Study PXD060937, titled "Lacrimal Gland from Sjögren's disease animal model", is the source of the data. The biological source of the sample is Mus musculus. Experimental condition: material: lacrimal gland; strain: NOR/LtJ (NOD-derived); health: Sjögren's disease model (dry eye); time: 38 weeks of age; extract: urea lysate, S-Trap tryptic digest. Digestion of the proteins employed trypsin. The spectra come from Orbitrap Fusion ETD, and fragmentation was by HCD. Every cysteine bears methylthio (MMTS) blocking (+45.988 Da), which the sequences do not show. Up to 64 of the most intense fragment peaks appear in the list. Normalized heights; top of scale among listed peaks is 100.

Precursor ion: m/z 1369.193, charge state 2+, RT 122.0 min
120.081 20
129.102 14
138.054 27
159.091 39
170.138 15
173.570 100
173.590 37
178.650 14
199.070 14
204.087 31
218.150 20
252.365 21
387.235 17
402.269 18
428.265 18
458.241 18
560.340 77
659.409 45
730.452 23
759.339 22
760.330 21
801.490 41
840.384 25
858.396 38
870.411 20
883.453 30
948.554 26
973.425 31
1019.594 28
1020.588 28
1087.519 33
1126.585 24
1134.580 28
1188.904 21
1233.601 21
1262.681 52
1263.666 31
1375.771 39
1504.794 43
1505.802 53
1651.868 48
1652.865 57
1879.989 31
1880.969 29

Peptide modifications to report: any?
No modifications to list.

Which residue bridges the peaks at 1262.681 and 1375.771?
Delta = 113.090; match: leucine or isoleucine (L/I) (residue mass 113.084).

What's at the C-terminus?
K, that is, lysine.

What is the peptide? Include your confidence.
{"AGWSLEDVDLFEINEAFAAVSAAIAK": 0.99}

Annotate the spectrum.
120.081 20 imm F
129.102 14 y1-H2O
138.054 27 unknown
159.091 39 imm W
170.138 15 unknown
173.570 100 unknown
173.590 37 unknown
178.650 14 unknown
199.070 14 unknown
204.087 31 unknown
218.150 20 y2
252.365 21 unknown
387.235 17 unknown
402.269 18 y4
428.265 18 unknown
458.241 18 unknown
560.340 77 y6
659.409 45 y7
730.452 23 y8
759.339 22 b7
760.330 21 unknown
801.490 41 y9
840.384 25 b8-H2O
858.396 38 b8
870.411 20 unknown
883.453 30 unknown
948.554 26 y10
973.425 31 b9
1019.594 28 y11
1020.588 28 unknown
1087.519 33 unknown
1126.585 24 unknown
1134.580 28 unknown
1188.904 21 unknown
1233.601 21 b11
1262.681 52 y13
1263.666 31 unknown
1375.771 39 y14
1504.794 43 y15
1505.802 53 y15 M+1
1651.868 48 y16
1652.865 57 y16 M+1
1879.989 31 y18
1880.969 29 unknown

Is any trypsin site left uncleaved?
None were missed.

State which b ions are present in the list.
b7, b8, b9 and b11.

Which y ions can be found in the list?
y2, y4, y6, y7, y8, y9, y10, y11, y13, y14, y15, y16 and y18.